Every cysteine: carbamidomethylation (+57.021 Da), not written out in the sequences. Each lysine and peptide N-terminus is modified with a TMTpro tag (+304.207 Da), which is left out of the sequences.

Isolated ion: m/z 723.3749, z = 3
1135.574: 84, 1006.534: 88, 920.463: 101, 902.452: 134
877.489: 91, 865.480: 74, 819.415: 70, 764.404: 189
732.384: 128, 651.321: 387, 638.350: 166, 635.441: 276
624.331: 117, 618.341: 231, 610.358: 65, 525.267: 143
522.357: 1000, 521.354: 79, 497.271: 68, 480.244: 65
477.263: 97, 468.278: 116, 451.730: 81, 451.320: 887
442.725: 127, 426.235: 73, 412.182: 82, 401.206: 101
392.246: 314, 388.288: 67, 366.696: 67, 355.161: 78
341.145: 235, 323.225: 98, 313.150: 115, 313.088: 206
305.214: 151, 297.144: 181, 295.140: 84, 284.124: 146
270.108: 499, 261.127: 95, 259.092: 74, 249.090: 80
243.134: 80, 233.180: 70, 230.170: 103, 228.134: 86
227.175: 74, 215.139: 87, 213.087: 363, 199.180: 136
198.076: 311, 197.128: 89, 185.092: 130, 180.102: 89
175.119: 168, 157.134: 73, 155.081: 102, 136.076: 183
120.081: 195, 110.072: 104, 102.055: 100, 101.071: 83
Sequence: SPENSTLEEILGQYQR
Assignment confidence: 99%
PTMs: only the fixed ones | Share of listed intensity explained: 27% | Protein: Serologically defined colon cancer antigen 8 (SDCCAG8, Q86SQ7) | Species: Homo sapiens | Measured neutral mass: 2167.103 Da
Peak labels:
y5	651.321
b1	392.246
int PEN	341.145
b3	618.341
y6	764.404
imm(Y)	136.076
y1	175.119
tag ion	305.214
b6-H2O	902.452
b4	732.384
b6	920.463
imm(E)	102.055
y7	877.489
y8	1006.534
y9	1135.574
imm(Q)	101.071
b5	819.415

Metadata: Sample origin: Homo sapiens. Time-resolved IMPRINTS-CETSA was used to profile changes in protein thermal stability and abundance in HEK293 cells treated with urolithin. Cells from three biological replicates treated with DMSO or urolithin for 30 min, 2 h, 6 h and 12 h were heated and multiplexed with TMT16 labels, and each multiplex was fractionated before LC-MS. Peptides were produced with trypsin as the protease. MS2 spectra: HCD, acquired on Q Exactive.